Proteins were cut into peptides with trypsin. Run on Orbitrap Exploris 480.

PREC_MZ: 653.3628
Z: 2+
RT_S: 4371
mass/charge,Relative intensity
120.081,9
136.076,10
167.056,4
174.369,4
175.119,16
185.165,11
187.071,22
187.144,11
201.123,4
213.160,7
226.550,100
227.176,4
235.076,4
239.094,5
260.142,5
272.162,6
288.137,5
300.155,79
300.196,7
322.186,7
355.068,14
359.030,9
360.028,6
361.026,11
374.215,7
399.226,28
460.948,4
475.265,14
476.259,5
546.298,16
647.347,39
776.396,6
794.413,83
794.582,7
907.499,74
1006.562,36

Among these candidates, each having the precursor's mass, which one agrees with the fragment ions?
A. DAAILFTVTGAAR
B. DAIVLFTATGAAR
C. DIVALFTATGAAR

DAIVLFTATGAAR, listed as B. Ion types: b and y; matched: 4 for A, 11 for B and 8 for C.

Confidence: confident, 99%
Matched peaks: {"175.12": "y(1)", "374.22": "y(4)", "475.27": "y(5)", "546.30": "y(6)", "647.35": "y(7)", "794.41": "y(8)", "907.50": "y(9)", "1006.56": "y(10)", "187.07": "b(2)", "300.16": "b(3)", "399.23": "b(4)", "776.40": "y(8)-H2O", "272.16": "a(3)", "185.17": "int. IV-CO", "213.16": "int. IV", "120.08": "immonium F"}